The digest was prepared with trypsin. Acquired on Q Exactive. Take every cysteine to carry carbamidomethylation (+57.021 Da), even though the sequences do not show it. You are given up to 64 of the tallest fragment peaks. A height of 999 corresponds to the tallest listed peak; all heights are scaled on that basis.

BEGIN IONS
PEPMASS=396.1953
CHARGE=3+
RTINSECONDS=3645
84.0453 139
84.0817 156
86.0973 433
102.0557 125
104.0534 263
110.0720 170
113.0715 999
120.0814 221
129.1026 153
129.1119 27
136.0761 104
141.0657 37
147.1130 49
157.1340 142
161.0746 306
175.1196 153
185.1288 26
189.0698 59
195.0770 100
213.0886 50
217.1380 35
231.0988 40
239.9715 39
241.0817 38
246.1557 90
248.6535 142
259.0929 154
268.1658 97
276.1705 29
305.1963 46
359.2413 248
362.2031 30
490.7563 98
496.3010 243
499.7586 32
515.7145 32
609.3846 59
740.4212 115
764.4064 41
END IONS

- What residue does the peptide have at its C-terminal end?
  Arginine, i.e. R.

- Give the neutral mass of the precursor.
  1185.564 Da, where the mass equals 3 times (m/z − 1.00728).

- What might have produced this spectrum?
  GMEEMLHLAR
Confidence: 0.99

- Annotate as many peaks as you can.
  immonium E-H2O 84.0453 | immonium L/I 86.0973 | immonium E 102.0557 | immonium M 104.0534 | immonium H 110.0720 | int(LA-CO) 157.1340 | a2+ 161.0746 | y1+ 175.1196 | int(LA) 185.1288 | b2+ 189.0698 | int(EE-CO) 231.0988 | int(EE-H2O) 241.0817 | y2+ 246.1557 | y4++ 248.6535 | int(EE) 259.0929 | y5++ 305.1963 | y3+ 359.2413 | y6-NH3++ 362.2031 | y8-H2O++ 490.7563 | y4+ 496.3010 | y8++ 499.7586 | y5+ 609.3846 | y6+ 740.4212

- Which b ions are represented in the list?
  b2.

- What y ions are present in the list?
  y1, y2, y3, y4, y5, y6 and y8.